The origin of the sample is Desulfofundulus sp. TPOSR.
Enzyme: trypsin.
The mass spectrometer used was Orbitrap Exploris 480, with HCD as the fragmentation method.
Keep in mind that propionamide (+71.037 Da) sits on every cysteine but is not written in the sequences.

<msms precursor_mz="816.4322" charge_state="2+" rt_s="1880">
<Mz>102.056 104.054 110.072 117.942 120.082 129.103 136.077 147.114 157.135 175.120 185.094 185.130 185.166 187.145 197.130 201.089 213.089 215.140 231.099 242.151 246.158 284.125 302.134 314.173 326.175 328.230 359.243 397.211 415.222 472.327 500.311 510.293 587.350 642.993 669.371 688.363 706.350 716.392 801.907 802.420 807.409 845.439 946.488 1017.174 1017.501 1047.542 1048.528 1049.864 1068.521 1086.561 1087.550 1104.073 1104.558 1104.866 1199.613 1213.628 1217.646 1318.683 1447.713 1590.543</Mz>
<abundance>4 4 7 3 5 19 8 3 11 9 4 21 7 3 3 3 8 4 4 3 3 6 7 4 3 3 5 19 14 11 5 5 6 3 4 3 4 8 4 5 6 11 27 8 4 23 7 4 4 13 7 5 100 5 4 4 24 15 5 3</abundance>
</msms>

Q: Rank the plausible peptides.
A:
1. LAETLGTTEEDILAR 0.99

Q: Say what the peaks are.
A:
imm. E: 102.056
a2: 157.135
y1: 175.120
b2: 185.130
internal TL-28: 187.145
internal TL-18: 197.130
internal AE: 201.089
internal ET-18: 213.089
internal TL: 215.140
internal ET: 231.099
y2: 246.158
internal AET-18: 284.125
internal AET: 302.134
b3: 314.173
y3: 359.243
b4-18: 397.211
b4: 415.222
y4: 472.327
b5-18: 510.293
y5: 587.350
y6: 716.392
y7: 845.439
y8: 946.488
y9: 1047.542
y10-18: 1086.561
y10: 1104.558
y11: 1217.646
y12: 1318.683

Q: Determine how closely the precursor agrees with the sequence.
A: The computed m/z is 816.4280; the error is therefore +5.2 ppm.

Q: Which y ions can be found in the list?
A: y1, y2, y3, y4, y5, y6, y7, y8, y9, y10, y11 and y12.

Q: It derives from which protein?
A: siroheme decarboxylase (SAMN02745219_03072, A0A1M6L7D8, Desulfofundulus thermosubterraneus), residues 28 to 42.

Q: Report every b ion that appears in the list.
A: b2, b3 and b4.